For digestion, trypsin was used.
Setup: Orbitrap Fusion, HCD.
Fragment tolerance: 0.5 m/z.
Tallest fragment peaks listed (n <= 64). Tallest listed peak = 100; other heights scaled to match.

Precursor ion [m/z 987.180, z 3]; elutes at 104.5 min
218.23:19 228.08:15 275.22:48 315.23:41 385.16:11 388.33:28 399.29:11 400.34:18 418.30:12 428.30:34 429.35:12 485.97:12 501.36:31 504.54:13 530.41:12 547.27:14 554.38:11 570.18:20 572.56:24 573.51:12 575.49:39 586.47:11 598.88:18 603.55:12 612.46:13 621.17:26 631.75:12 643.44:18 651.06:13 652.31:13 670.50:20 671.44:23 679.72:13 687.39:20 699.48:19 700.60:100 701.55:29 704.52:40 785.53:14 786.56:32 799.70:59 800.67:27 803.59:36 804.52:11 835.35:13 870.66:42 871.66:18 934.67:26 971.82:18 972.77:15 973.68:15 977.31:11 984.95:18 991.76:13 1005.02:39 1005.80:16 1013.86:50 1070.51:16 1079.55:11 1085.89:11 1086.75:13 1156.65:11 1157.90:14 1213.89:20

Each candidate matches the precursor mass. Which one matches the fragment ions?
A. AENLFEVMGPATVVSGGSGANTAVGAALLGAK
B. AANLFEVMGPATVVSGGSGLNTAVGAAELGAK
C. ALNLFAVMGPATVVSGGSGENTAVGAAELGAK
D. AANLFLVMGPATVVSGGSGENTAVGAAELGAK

Option A.

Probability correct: 0.99
Annotation:
| m/z | ion |
|---|---|
| 700.60 | y8 |
| 799.70 | y9 |
| 1013.86 | y24^2 |
| 275.22 | y3 |
| 870.66 | y10 |
| 315.23 | b3 |
| 704.52 | b6 |
| 575.49 | b5 |
| 803.59 | b7 |
| 428.30 | b4 |
| 786.56 | b7-17 |
| 501.36 | y5 |
| 701.55 | y8 isotope |
| 388.33 | y4 |
| 800.67 | y9 isotope |
| 934.67 | b8 |
| 572.56 | y6 |
| 1213.89 | y14 |
| 218.23 | y2 |
| 971.82 | y11 |
| 643.44 | y7 |
| 871.66 | y10 isotope |
| 400.34 | a4 or y9^2 |
| 785.53 | b7-18 |
| 679.72 | y16^2 |
| 991.76 | b9 |
| 651.06 | y15^2 |
| 573.51 | y6 isotope |
| 429.35 | b4 isotope |
| 1085.89 | y12 |
| 804.52 | b7 isotope |
| 1079.55 | y25^2 |